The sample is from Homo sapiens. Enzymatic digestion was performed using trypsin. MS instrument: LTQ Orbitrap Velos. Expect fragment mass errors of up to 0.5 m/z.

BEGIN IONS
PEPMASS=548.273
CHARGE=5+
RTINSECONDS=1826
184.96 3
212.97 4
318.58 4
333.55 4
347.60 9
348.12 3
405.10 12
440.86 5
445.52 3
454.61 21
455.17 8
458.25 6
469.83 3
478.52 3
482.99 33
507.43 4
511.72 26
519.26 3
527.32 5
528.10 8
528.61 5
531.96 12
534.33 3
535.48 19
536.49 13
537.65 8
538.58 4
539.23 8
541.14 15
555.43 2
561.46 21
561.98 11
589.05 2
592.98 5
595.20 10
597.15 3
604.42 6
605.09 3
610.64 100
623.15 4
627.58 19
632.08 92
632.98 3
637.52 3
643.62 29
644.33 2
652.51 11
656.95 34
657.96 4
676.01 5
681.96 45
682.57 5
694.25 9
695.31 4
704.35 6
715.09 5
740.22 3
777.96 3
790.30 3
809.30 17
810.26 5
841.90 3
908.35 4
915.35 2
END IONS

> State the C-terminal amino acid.
K = lysine.

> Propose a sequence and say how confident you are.
LVRPEVDVM(+15.99)CTAFHDNEETFLKK, 0.99

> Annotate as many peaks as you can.
212.97	b2
347.60	b6^2+
405.10	b7^2+
454.61	b8^2+
535.48	y4
539.23	b14^3+
595.20	b5
610.64	y15^3+
643.62	y16^3+
656.95	b12-H2O^2+
681.96	y17^3+
694.25	b6
695.31	b6 isotope
704.35	y11^2+
809.30	b7
810.26	b7 isotope
841.90	y14^2+
908.35	b8
915.35	y15^2+

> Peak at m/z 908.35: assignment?
m/z 908.35 represents b8, namely the first 8 residues (LVRPEVDV), charge 1+.

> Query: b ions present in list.
b2, b5, b6, b7, b8 and b14.